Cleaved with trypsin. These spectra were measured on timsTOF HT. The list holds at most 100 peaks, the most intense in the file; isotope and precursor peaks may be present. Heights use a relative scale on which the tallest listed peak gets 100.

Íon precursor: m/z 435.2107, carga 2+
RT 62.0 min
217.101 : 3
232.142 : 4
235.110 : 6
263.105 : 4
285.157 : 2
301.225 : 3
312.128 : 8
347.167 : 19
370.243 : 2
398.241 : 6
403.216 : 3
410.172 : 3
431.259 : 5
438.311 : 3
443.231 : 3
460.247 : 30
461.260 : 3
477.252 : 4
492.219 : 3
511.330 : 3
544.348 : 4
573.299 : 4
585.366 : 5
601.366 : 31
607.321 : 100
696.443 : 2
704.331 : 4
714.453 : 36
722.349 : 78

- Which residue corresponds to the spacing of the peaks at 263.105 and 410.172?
  The gap equals 147.067 and corresponds to phenylalanine (F), which has a residue mass of 147.068.

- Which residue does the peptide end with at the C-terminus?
  Arginine, written R.

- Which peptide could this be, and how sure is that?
  FDFLDGR (confidence 0.99)

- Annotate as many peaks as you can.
  y2: 232.14
a2: 235.11
b2: 263.11
y3: 347.17
b3: 410.17
y4-NH3: 443.23
y4: 460.25
y5: 607.32
y6-H2O: 704.33
y6: 722.35

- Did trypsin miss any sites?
  None were missed.

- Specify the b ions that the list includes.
  b2 and b3.

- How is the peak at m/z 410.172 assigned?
  m/z 410.172 is assigned as b3, that is, the first 3 residues (FDF), charge 1+.

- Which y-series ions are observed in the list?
  y2, y3, y4, y5 and y6.